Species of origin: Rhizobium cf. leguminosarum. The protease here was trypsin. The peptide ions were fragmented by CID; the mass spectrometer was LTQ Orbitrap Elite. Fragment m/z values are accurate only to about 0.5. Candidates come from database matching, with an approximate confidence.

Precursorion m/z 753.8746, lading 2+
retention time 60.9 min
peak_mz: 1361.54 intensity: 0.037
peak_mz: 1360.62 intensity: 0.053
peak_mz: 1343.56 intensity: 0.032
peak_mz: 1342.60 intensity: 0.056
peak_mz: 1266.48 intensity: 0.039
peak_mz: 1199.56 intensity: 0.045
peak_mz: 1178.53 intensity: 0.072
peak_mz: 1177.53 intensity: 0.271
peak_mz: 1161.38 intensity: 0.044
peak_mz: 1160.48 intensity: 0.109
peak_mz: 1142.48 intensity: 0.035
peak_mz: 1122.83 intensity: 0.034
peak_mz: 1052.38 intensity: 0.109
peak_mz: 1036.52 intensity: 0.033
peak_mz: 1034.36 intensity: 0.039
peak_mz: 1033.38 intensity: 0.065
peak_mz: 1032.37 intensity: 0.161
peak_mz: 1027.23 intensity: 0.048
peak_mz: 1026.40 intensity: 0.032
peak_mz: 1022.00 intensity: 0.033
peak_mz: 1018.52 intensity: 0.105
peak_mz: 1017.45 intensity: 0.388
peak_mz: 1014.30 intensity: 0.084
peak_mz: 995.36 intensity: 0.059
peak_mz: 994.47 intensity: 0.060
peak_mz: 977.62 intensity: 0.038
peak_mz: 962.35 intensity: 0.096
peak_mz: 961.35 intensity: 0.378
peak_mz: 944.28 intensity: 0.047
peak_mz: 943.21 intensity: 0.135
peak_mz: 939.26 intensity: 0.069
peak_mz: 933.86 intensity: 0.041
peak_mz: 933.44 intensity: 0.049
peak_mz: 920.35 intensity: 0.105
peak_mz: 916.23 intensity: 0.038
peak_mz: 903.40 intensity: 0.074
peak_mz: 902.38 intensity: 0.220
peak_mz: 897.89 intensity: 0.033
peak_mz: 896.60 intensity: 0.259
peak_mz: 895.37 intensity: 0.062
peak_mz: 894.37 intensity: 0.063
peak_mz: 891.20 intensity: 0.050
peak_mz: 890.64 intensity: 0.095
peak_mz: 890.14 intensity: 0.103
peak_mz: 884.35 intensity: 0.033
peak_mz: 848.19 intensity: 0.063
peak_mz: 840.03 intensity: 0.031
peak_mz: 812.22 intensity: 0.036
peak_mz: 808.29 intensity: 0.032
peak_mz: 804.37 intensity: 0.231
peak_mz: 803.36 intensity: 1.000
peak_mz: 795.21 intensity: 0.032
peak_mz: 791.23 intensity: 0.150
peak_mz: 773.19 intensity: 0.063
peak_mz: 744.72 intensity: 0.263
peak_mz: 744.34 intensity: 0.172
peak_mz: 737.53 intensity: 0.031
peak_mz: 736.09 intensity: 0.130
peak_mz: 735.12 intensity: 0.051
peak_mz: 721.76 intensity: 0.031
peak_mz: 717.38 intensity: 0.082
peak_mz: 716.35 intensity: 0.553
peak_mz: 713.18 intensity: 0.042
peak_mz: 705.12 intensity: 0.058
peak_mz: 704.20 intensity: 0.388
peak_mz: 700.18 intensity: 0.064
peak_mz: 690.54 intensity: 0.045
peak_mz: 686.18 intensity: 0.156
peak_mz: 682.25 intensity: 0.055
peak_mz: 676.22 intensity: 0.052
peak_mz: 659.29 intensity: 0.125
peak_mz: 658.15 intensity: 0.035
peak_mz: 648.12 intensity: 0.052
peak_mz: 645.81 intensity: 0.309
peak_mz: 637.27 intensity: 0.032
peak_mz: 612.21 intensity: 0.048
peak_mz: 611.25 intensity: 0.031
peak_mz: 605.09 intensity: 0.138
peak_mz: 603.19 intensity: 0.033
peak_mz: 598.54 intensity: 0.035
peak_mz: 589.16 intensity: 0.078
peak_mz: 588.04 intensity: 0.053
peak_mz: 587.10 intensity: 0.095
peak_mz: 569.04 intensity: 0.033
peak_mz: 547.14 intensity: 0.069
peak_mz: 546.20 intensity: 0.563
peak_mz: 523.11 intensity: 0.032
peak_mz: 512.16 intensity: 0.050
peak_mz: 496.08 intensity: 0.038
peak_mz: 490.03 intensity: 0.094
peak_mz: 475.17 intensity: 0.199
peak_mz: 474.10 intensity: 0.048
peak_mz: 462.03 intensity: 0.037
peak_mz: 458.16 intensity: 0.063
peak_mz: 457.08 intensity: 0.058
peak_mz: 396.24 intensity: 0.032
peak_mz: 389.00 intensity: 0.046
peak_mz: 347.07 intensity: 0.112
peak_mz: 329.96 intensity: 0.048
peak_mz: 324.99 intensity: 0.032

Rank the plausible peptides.
1) TDLC[Carbamidomethyl]DVSGIAQTVK: 99%

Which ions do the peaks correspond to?
y3: 347.07
y4: 475.17
y5: 546.20
y6: 659.29
y7: 716.35
y8: 803.36
y9: 902.38
y10: 1017.45
y11: 1177.53
y12^2: 645.81
b4: 490.03
b5: 605.09
b6: 704.20
b7: 791.23
b8: 848.19
b9: 961.35
b10: 1032.37
b13: 1360.62
y4-17: 458.16
y9-18: 884.35
b5-18: 587.10
b6-18: 686.18
b7-18: 773.19
b10-18: 1014.30
b11-18: 1142.48
b13-18: 1342.60
a4: 462.03
a6: 676.22
b11 or y11-17: 1160.48
precursor-18^2: 744.72
y5 iso1: 547.14
b6 iso1: 705.12
y7 iso1: 717.38
y8 iso1: 804.37
y9 iso1: 903.40
b9 iso1: 962.35
y10 iso1: 1018.52
b10 iso1: 1033.38
y11 iso1: 1178.53
b13 iso1: 1361.54

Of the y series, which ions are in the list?
y3, y4, y5, y6, y7, y8, y9, y10, y11 and y12.